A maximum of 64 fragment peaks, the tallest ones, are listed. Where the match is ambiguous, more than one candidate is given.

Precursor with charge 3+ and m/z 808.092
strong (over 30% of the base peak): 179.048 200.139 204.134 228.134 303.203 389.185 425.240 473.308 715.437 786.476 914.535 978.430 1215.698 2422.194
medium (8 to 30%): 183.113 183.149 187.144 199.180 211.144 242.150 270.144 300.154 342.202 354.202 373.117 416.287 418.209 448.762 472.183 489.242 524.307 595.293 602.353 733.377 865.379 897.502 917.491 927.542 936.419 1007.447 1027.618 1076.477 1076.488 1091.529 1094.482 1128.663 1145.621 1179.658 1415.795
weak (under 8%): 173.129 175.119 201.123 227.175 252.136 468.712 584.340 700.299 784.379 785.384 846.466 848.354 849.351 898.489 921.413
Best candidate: NIW(kyn)ANDFAASLSTLQALEGIVGK (prob. 90%)
Mods: oxidation to kynurenine on W3; Chemical formula: C108H172N28O35; Matched intensity: 62%; Cleavages seen: 18 of 22
Marked peaks: 173.129 internal SL-CO | 183.113 internal SL-H2O | 200.139 a2 | 201.123 internal SL | 204.134 y2 | 228.134 b2 | 242.150 internal LQ | 300.154 internal LEG | 303.203 y3 | 416.287 y4 | 418.209 b3 | 448.762 y9-H2O++ | 473.308 y5 | 489.242 b4 | 584.340 y6-H2O | 602.353 y6 | 700.299 b6-H2O | 715.437 y7 | 786.476 y8 | 848.354 b7-NH3 | 849.351 b7-NH3 isotope | 865.379 b7 | 897.502 y9-NH3 | 914.535 y9 | 936.419 b8 | 1007.447 b9 | 1027.618 y10 | 1076.477 b10-H2O | 1094.482 b10 | 1128.663 y11 | 1145.621 y22-H2O++ | 1215.698 y12 | 1415.795 y14

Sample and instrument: Taxonomy: Arabidopsis thaliana. Sample details: strain: Col-0; material: root; treatment: biotin 150 µM, 1 h; extract: streptavidin pull-down of biotinylated proteins. enzyme=trypsin. Instrument: Q Exactive HF. The peak lists were processed by MaxQuant, which moves fragments of known charge to their 1+ m/z.